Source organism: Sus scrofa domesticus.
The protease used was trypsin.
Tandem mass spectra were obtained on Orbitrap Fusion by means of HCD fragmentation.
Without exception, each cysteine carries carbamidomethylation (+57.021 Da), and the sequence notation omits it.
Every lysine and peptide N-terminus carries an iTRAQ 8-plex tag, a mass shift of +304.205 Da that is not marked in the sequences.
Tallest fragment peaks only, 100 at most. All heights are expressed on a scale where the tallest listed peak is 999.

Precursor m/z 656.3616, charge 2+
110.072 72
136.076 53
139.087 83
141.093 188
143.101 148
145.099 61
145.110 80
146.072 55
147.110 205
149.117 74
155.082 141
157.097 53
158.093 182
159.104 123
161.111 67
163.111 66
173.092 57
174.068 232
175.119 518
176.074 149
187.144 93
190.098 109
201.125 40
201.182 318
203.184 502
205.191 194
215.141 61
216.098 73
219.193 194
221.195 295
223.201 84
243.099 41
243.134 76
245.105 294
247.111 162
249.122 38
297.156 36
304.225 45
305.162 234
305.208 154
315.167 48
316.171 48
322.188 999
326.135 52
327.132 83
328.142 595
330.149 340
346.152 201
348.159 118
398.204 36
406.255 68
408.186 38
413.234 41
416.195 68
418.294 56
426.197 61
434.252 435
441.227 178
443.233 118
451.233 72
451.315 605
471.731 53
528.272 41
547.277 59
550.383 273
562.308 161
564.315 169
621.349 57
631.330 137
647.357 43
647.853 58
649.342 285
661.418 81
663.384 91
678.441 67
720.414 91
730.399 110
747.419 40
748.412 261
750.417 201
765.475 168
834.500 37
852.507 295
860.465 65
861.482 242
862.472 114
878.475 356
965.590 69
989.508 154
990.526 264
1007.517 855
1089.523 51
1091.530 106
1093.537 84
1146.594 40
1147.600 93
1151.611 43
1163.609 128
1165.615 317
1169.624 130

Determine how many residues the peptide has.
Its length is 8 residues.

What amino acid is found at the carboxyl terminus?
The residue is arginine (R).

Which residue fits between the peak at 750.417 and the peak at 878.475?
The gap is 128.058, which matches glutamine (Q), residue mass 128.059.

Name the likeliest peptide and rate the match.
EQSVLEFR
Probability correct: 99%

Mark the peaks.
y1+ at 175.119, y2+ at 322.188, y3+ at 451.233, y4+ at 564.315, y5+ at 663.384, y6+ at 750.417, y7+ at 878.475, b1+ at 434.252, b2+ at 562.308, b3+ at 649.342, b4+ at 748.412, b5+ at 861.482, b6+ at 990.526, y1-NH3+ at 158.093, y2-NH3+ at 305.162, y4-NH3+ at 547.277, y7-H2O+ at 860.465, b3-H2O+ at 631.330, b4-H2O+ at 730.399, a1+ at 406.255, a3+ at 621.349, prec-H2O++ at 647.357, prec-NH3++ at 647.853, int. QSV-H2O at 297.156, int. QSV at 315.167

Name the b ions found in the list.
b1, b2, b3, b4, b5 and b6.

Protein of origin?
Titin (A0A480SN35), residues 22302 to 22309 (not unique: other genes encoding it, 18).

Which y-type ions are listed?
y1, y2, y3, y4, y5, y6 and y7.